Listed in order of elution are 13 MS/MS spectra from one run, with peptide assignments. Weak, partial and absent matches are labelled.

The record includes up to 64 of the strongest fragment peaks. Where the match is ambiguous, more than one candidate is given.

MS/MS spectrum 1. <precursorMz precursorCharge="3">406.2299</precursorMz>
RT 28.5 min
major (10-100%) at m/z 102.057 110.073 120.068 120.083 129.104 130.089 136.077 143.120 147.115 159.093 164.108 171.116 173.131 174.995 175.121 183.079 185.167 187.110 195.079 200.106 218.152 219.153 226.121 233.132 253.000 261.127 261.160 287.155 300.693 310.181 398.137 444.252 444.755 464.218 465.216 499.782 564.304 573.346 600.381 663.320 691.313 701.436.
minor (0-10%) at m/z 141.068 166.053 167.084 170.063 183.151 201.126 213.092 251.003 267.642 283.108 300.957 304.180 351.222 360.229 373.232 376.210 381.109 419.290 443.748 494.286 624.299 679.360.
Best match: AQEWKGGVVNK via the M+1 peak (99%)
Matched peaks:
  147.115 y1
  261.160 y2
  360.229 y3
  573.346 y6
  701.436 y7
  351.222 y7++
  200.106 b2
  129.104 y1-H2O
  130.089 y1-NH3
  499.782 y9-H2O++
  564.304 y10-NH3++
  183.079 b2-NH3
  102.057 imm E
  159.093 imm W

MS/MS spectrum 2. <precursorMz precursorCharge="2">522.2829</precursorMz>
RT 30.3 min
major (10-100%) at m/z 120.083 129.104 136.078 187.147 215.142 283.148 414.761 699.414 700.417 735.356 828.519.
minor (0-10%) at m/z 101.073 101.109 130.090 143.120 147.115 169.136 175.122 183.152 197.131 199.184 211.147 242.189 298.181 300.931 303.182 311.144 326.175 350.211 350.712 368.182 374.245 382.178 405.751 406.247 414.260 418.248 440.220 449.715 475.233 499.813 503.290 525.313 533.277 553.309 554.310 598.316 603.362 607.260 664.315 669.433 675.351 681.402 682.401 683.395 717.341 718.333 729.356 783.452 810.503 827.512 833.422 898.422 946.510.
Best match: PLSATVGDQR (75%)
Matched peaks:
  175.122 y1
  303.182 y2
  475.233 y4
  675.351 y6
  833.422 y8
  946.510 y9
  211.147 b2
  298.181 b3
  183.152 a2
  101.073 imm Q

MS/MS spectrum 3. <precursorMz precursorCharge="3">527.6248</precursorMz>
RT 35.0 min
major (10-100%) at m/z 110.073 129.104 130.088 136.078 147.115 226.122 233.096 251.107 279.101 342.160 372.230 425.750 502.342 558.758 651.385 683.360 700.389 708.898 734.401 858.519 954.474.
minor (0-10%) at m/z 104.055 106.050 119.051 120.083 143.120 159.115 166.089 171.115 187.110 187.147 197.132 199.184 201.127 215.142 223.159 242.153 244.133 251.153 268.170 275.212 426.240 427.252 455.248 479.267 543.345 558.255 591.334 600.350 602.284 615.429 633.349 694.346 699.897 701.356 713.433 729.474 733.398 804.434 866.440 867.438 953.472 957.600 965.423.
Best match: no peptide assigned

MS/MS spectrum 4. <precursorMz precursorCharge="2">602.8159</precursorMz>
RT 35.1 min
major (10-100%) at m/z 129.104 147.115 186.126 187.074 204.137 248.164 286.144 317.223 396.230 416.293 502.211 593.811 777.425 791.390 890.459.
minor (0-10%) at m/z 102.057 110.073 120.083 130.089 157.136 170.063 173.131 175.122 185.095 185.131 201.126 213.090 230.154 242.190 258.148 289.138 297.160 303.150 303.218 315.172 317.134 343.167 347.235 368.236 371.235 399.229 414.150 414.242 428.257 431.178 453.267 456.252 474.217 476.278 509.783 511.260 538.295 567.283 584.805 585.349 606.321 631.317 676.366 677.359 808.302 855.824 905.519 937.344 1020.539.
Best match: EGKVDAEEVTK (99%)
Mass error: +15.7 ppm
Matched peaks:
  147.115 y1
  248.164 y2
  347.235 y3
  476.278 y4
  676.366 y6
  791.390 y7
  890.459 y8
  509.783 y9++
  538.295 y10++
  187.074 b2
  315.172 b3
  414.242 b4
  129.104 y1-H2O
  130.089 y1-NH3
  230.154 y2-H2O
  297.160 b3-H2O
  396.230 b4-H2O
  511.260 b5-H2O
  102.057 a1
  593.811 prec-H2O++
  286.144 internal-VDA

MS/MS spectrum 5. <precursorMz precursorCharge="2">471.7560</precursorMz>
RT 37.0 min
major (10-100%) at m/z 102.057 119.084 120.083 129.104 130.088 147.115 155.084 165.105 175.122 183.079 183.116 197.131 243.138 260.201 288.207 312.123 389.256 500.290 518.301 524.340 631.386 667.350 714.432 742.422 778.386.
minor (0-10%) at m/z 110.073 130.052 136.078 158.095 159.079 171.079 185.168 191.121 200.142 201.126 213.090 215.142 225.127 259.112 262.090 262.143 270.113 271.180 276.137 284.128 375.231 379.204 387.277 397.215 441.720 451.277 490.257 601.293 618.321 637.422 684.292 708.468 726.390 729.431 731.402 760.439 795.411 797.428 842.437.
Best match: EAE(-h2o)LETLR (55%) or E(-h2o)AELETLR (30%)
Matched peaks (best match):
  175.122 y1
  288.207 y2
  389.256 y3
  518.301 y4
  631.386 y5
  742.422 y6
  312.123 b3
  158.095 y1-NH3
  271.180 y2-NH3
  500.290 y4-H2O
  183.079 b2-H2O
  102.057 a1
  284.128 a3

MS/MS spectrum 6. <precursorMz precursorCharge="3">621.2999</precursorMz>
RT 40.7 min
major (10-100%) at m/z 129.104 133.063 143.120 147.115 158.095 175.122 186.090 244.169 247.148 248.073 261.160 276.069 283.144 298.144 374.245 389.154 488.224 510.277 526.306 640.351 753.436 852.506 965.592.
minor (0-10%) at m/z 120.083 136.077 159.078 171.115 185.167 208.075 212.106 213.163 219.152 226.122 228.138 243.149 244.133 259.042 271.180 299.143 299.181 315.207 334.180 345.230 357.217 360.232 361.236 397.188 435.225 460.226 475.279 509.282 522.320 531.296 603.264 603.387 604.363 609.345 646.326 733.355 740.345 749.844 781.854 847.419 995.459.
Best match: NAIYM(ox)KEDFSDADGLR via the M+1 peak (90%)
Matched peaks:
  175.122 y1
  345.230 y3
  531.296 y5
  646.326 y6
  733.355 y7
  995.459 y9
  781.854 y13++
  186.090 b2
  158.095 a2
  271.180 a3
  120.083 imm F
  136.077 imm Y

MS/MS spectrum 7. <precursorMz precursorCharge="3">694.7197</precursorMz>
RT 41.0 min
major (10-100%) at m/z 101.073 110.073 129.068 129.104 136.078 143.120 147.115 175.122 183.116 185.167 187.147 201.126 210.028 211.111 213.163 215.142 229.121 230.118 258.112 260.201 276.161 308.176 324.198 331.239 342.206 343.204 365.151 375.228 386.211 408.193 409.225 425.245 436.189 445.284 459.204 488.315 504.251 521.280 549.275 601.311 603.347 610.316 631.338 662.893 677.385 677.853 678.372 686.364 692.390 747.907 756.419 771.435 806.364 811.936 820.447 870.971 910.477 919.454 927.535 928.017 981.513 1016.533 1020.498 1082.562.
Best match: EVLTQQALNEGKPAN(deam)IVEK (98%)
Mass error: +17.7 ppm
Matched peaks:
  147.115 y1
  276.161 y2
  375.228 y3
  488.315 y4
  603.347 y5
  771.435 y7
  692.390 y13++
  756.419 y14++
  820.447 y15++
  870.971 y16++
  229.121 b2
  342.206 b3
  129.104 y1-H2O
  747.907 y14-NH3++
  811.936 y15-NH3++
  211.111 b2-H2O
  324.198 b3-H2O
  425.245 b4-H2O
  201.126 a2
  343.204 internal-LTQ
  101.073 imm Q

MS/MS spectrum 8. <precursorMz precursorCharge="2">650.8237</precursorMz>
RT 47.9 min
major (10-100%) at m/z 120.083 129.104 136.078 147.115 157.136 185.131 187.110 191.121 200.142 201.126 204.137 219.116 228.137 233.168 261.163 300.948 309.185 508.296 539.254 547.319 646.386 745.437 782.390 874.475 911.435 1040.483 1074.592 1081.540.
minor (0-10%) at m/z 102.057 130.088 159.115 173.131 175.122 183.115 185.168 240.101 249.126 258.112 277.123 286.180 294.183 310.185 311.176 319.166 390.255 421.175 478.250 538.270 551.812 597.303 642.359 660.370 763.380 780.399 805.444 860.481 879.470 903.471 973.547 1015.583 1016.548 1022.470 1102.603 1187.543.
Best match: IFEEGGATW(ox)FK (75%)
Matched peaks:
  147.115 y1
  294.183 y2
  597.303 y4
  782.390 y7
  911.435 y8
  1040.483 y9
  1187.543 y10
  261.163 b2
  129.104 y1-H2O
  130.088 y1-NH3
  478.250 y3-H2O
  1022.470 y9-H2O
  233.168 a2
  102.057 imm E
  120.083 imm F

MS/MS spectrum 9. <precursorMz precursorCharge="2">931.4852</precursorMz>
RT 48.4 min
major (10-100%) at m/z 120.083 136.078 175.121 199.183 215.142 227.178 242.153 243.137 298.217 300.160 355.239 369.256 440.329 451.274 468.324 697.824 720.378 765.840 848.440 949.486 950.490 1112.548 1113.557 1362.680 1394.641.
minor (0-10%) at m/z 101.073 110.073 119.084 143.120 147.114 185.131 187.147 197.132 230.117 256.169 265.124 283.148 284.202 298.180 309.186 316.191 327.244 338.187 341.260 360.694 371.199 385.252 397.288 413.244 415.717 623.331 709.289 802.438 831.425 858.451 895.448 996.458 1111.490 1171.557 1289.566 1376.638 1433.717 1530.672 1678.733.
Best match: LIAAVPSVDTSVCSQESR (90%)
Mass error: +16.5 ppm
Matched peaks:
  175.121 y1
  996.458 y9
  1111.490 y10
  1394.641 y13
  697.824 y13++
  227.178 b2
  298.217 b3
  369.256 b4
  468.324 b5
  1376.638 y13-H2O
  199.183 a2
  341.260 a4
  440.329 a5
  242.153 internal-AAV
  256.169 internal-IAA
  355.239 internal-IAAV
  101.073 imm Q

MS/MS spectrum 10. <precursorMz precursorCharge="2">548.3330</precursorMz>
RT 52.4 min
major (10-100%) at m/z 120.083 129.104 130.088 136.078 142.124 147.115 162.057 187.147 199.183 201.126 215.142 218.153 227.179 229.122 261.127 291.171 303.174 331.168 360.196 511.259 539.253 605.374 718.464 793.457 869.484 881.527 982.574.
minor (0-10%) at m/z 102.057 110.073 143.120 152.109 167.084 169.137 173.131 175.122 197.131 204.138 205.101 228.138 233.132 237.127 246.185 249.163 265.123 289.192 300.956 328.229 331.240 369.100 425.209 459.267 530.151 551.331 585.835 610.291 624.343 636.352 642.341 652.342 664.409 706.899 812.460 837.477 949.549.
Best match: LLGGID(-h2o)DVIAK (50%) or LLGGIDD(-h2o)VIAK (40%)
Matched peaks (best match):
  147.115 y1
  218.153 y2
  331.240 y3
  812.460 y8
  869.484 y9
  982.574 y10
  227.179 b2
  551.331 b6
  949.549 b10
  129.104 y1-H2O
  130.088 y1-NH3
  201.126 y2-NH3
  624.343 y6-H2O
  199.183 a2
  228.138 internal-LGG
  425.209 internal-ID(-h2o)DV

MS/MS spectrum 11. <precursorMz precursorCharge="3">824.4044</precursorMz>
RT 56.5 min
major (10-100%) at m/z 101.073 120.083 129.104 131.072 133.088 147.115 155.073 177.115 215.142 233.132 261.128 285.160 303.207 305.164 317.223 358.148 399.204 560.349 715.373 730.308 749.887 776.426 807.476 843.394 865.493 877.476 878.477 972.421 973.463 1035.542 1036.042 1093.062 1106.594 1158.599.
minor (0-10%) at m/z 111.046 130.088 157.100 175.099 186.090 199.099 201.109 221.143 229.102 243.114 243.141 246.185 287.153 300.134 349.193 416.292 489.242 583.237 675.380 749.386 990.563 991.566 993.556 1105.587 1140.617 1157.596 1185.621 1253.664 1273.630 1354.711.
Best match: EHNMAFLEPMEFQNTYAVAVK via the M+2 peak (99%)
Matched peaks:
  147.115 y1
  246.185 y2
  317.223 y3
  416.292 y4
  865.493 y8
  993.556 y9
  1140.617 y10
  749.386 y13++
  583.237 b5
  730.308 b6
  843.394 b7
  129.104 y1-H2O
  130.088 y1-NH3
  101.073 imm Q
  120.083 imm F
  749.887 y13++ iso1

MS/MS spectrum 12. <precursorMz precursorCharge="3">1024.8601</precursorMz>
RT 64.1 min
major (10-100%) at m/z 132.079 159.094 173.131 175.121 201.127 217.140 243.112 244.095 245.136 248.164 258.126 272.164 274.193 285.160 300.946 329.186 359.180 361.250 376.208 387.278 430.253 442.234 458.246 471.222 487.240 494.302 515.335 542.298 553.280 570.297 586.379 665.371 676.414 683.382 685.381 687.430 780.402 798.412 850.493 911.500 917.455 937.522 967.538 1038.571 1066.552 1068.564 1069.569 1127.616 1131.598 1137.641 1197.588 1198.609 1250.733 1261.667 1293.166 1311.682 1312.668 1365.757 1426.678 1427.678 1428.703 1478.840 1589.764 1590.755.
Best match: IMNQPENIVNEM(ox)LEGLVTIHDDLVYR via the M+1 peak (90%)
Matched peaks:
  175.121 y1
  665.371 y5
  780.402 y6
  917.455 y7
  1131.598 y9
  1066.552 y18++
  1293.166 y22++
  245.136 b2
  359.180 b3
  487.240 b4
  217.140 a2

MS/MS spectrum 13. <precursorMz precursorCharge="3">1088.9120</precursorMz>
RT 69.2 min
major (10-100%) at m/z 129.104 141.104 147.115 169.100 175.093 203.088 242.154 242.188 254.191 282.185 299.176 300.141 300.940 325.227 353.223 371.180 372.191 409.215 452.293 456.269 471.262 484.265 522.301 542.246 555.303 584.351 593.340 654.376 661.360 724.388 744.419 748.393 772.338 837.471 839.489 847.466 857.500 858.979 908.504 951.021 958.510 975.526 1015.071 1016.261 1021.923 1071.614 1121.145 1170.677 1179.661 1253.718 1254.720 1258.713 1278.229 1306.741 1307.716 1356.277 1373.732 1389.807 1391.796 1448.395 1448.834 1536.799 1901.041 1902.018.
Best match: IQGIGAGFIPDTLDTEVYDGILQVSSENALK via the M+1 peak (90%)
Matched peaks:
  147.115 y1
  661.360 y6
  748.393 y7
  847.466 y8
  975.526 y9
  1258.713 y12
  1373.732 y13
  1536.799 y14
  242.154 b2
  299.176 b3
  744.419 b8
  857.500 b9
  129.104 y1-H2O
  242.188 y2-H2O
  958.510 y9-NH3
  522.301 b6-H2O
  839.489 b9-H2O

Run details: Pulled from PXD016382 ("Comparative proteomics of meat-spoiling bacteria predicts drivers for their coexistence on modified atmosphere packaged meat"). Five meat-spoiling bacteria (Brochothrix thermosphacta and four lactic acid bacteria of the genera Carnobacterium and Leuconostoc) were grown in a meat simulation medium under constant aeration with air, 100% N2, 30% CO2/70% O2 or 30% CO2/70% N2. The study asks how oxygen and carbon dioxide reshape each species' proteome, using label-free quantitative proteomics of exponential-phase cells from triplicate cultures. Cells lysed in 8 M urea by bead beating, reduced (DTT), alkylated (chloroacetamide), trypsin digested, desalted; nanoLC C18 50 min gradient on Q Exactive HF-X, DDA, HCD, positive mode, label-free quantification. Enzyme used for proteolysis: trypsin. For these measurements the instrument was Q Exactive HF-X and fragmentation was done by HCD.